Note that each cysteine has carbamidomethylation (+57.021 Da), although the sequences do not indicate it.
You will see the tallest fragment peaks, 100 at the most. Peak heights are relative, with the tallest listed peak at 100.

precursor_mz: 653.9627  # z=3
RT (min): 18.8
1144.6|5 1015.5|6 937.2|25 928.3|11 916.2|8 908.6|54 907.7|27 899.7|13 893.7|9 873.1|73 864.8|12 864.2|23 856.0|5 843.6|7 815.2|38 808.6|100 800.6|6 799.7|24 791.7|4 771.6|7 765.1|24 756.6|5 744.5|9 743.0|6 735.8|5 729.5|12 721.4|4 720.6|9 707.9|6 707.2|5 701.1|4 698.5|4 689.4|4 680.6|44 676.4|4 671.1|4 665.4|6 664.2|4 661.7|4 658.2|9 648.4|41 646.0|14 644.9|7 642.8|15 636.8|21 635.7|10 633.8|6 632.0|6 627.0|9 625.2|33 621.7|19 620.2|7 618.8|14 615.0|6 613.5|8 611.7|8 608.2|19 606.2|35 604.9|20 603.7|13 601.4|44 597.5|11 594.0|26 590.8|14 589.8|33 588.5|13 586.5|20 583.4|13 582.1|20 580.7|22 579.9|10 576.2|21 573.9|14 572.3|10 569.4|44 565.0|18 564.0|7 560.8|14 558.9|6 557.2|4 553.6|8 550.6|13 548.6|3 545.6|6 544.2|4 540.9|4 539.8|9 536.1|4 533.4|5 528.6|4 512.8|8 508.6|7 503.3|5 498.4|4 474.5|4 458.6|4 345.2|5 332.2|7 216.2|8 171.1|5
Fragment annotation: y3 at 332.2, y6 at 601.4, y10++ at 550.6, y11++ at 608.2, y12++ at 665.4, y13++ at 729.5, y14++ at 765.1, y15++ at 808.6, y16++ at 873.1, y17++ at 908.6, y17+++ at 606.2, y18++ at 937.2, y18+++ at 625.2, b3 at 216.2, b4 at 345.2, b6 at 503.3, b13++ at 680.6, b16++ at 815.2, b18++ at 907.7, parent-H2O+++ at 648.4
Suggested sequence: SGAESAQDDARRDPGDGQK (99%)
Elemental formula: C75H122N28O34
Theoretical neutral mass: 1958.8678 Da
Matched intensity: 43%
Backbone bonds with an ion: 12 of 18
Measured neutral mass: 1958.866 Da
Residues the ladder does not order: A10-D13, P14-D16, G17-Q18

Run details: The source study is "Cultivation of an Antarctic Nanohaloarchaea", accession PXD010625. Cleaved with trypsin. Tandem mass spectra were obtained on Orbitrap Fusion Lumos. Low-resolution MS/MS; allow 0.5 m/z on fragment masses.